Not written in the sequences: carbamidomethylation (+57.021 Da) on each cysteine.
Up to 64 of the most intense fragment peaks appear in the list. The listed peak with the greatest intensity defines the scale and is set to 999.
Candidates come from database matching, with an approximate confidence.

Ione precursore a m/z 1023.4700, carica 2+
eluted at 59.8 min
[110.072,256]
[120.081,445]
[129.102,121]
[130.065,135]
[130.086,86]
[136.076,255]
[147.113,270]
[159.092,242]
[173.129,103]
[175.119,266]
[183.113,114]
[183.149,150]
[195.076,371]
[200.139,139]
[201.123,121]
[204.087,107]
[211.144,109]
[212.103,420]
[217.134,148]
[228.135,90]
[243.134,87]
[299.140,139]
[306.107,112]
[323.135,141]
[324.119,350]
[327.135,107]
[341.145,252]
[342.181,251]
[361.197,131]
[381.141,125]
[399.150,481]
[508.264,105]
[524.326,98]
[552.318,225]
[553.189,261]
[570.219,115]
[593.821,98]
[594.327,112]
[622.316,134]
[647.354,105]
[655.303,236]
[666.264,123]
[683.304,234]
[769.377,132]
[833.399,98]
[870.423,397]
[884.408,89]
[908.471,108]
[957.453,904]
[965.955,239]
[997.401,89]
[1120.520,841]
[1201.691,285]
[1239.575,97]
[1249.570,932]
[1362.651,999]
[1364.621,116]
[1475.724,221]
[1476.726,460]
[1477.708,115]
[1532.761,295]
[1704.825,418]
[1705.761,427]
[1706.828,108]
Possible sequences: {"NPEGDGLLEYSTFNFWR picked at isotope +1": "90%"}
Modified residues: none; Calculated mass: 2043.9327 Da; Explained intensity: 69%; Bonds covered: 15 of 16; Source protein: Protein AF1q (MLLT11, Q13015); Position in protein: 60-76; Organism: Homo sapiens; Precursor neutral mass: 2044.925 Da (M+1 peak); Order not shown by the fragments: G4-D5
Fragment assignments: Imm-F at 120.081 | Imm-Y at 136.076 | Imm-W at 159.092 | y1 at 175.119 | b2-NH3 at 195.076 | b2 at 212.103 | LE internal at 243.134 | b3-H2O at 323.135 | b3-NH3 at 324.119 | b3 at 341.145 | y2 at 361.197 | b4-NH3 at 381.141 | PEGD internal at 399.150 | y3 at 508.264 | b6-NH3 at 553.189 | b6 at 570.219 | y4 at 622.316 | a7 at 655.303 | b7-NH3 at 666.264 | b7 at 683.304 | y5 at 769.377 | y6 at 870.423 | y7 at 957.453 | y16++ at 965.955 | y8 at 1120.520 | y9 at 1249.570 | y10 at 1362.651 | y11 at 1475.724 | y11 isotope at 1476.726 | y12 at 1532.761 | y14 at 1704.825

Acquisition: Organism: Homo sapiens. Digested with trypsin. MS2 fragmentation method: HCD.